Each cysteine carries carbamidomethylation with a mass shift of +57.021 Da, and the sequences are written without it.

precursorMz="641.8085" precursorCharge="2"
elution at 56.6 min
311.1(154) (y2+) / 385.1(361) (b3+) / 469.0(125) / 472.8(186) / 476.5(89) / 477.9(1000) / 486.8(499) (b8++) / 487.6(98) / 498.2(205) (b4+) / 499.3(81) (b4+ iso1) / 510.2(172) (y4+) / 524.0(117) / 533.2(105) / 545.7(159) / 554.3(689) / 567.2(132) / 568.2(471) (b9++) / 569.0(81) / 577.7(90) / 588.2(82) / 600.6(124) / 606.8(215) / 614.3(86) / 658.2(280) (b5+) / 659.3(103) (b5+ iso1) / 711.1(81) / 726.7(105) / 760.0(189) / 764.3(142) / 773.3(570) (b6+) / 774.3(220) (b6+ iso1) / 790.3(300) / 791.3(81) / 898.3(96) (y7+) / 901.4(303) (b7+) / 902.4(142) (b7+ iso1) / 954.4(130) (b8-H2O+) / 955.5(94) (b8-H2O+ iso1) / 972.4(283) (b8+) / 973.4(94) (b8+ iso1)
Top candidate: RLDICDKAYE (almost certain)
Mods: only the fixed ones; Calculated mass: 1281.6023 Da; Precursor mass error: +0.1 ppm; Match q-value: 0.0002; Organism: Schizosaccharomyces pombe; Measured neutral mass: 1281.602 Da; Stretches of unproven order: R1-D3

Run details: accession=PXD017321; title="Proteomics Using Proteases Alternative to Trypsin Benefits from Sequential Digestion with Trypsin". The sample was obtained from Schizosaccharomyces pombe OY26. Experimental condition: strain: oy26; material: whole cell lysate; extract: in-gel digest with GluC. Enzymatic digestion was performed using Glu-C. The peptide ions were fragmented by CID; the mass spectrometer was LTQ Orbitrap Elite. Fragments were measured at unit resolution, so match them within 0.5 m/z.